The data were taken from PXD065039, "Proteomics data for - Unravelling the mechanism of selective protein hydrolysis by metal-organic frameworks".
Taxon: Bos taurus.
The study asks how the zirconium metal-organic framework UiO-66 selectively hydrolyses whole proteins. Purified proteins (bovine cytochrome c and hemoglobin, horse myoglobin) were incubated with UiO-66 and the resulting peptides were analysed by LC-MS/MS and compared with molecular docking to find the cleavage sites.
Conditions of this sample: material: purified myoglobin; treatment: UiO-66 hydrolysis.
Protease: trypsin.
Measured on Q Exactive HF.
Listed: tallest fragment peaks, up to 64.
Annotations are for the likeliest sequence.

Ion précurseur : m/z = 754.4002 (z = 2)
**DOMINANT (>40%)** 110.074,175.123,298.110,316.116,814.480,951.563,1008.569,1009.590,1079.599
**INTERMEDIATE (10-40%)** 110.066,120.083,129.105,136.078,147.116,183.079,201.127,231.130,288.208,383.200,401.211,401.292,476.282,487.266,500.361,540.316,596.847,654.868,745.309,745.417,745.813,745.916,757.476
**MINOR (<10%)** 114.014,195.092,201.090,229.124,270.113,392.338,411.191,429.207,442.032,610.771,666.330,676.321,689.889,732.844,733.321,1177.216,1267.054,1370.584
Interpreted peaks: y1 = 175.12, y2 = 288.21, y3 = 401.29, y4 = 500.36, y6 = 757.48, y7 = 814.48, y8 = 951.56, y8^2 = 476.28, y9 = 1008.57, y10 = 1079.60, y10^2 = 540.32, y11^2 = 596.85, y13^2 = 689.89, b2 = 201.09, b3 = 316.12, b4 = 429.21, b2-H2O = 183.08, b3-H2O = 298.11, b4-H2O = 411.19, b7-H2O = 676.32, b8-H2O = 733.32, a4 = 401.21, int. GH = 195.09, Imm-H = 110.07
Likeliest peptide: EADIAGHGQEVLIR (confident)
PTMs: none | Molecular formula: C64H106N20O22 | Calculated monoisotopic mass: 1506.7791 Da | Species: Equus caballus | Precursor neutral mass: 1506.786 Da | Cleavage: one end was not made by the enzyme | Residues whose order the peaks leave open: Q9-E10